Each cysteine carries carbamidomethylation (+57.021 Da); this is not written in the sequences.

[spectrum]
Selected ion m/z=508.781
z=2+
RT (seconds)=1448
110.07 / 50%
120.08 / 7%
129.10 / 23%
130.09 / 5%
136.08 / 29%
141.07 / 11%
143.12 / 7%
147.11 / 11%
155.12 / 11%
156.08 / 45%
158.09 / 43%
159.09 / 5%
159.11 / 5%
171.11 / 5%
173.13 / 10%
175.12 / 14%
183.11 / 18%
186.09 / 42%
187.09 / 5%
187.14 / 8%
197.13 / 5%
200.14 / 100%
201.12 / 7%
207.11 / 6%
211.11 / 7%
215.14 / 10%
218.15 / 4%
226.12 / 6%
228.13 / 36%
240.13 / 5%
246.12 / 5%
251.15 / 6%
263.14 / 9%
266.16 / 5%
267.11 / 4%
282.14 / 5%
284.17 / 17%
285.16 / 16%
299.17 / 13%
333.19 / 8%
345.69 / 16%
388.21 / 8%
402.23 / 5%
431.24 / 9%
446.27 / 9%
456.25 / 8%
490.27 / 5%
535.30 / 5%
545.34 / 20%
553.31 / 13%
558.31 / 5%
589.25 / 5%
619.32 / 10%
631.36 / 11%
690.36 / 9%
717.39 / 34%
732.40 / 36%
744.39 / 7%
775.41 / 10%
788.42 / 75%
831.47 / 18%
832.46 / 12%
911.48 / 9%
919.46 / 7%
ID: NAVTSIFHK
Chance of being right: 0.99
Next best: none found
Elemental formula: C46H73N13O13
Bonds covered: 6 of 8
Order not shown by the fragments: N1-A2, S5-I6
What each peak is:
m/z 110.07: Imm-H
m/z 158.09: a2
m/z 186.09: b2
m/z 732.40: y6
m/z 129.10: y1-H2O
m/z 831.47: y7
m/z 284.17: y2
m/z 285.16: b3
m/z 631.36: y5
m/z 147.11: y1
m/z 431.24: y3
m/z 120.08: Imm-F
m/z 266.16: y2-H2O
m/z 130.09: y1-NH3

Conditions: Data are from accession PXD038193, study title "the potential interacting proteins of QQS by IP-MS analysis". Sample organism: Arabidopsis thaliana. The sample: material: anthers; time: flower stage 12-15; genotype: QQS overexpression (35S:QQS-Flag); extract: anti-FLAG immunoprecipitation. Cleaved with trypsin. Fragmentation was carried out by HCD, with LTQ as the instrument.